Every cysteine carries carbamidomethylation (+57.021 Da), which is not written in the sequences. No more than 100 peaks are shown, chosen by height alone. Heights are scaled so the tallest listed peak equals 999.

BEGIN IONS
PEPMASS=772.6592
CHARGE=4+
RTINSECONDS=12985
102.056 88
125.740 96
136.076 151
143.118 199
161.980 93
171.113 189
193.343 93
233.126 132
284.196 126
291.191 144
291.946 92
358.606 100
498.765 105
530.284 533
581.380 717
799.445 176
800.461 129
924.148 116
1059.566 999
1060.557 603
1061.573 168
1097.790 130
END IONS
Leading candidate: AVLTMDETGTEAAAATVLLAVPYSMPPIVR
Reliability: 60%
Close rivals: anything else, 40%
Precursor neutral mass: 3086.608 Da
Assignments:
| m/z | ion |
|---|---|
| 102.056 | immonium E |
| 136.076 | immonium Y |
| 143.118 | a2 |
| 171.113 | b2 |
| 284.196 | b3 |
| 291.191 | y5(2+) |
| 530.284 | y9(2+) |
| 581.380 | y5 |
| 799.445 | y7 |
| 1059.566 | y9 |

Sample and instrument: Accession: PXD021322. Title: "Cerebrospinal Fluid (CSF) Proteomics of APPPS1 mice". Organism(s): Mus musculus. The study explores proteome changes in the cerebrospinal fluid of APPPS1 transgenic mice, a model of β-amyloidosis, across age and disease. The aim is to relate cerebrospinal fluid protein changes to disease-state microglia signatures. The protein sample was treated with trypsin for digestion. Fragmentation by HCD; spectra measured on Q Exactive.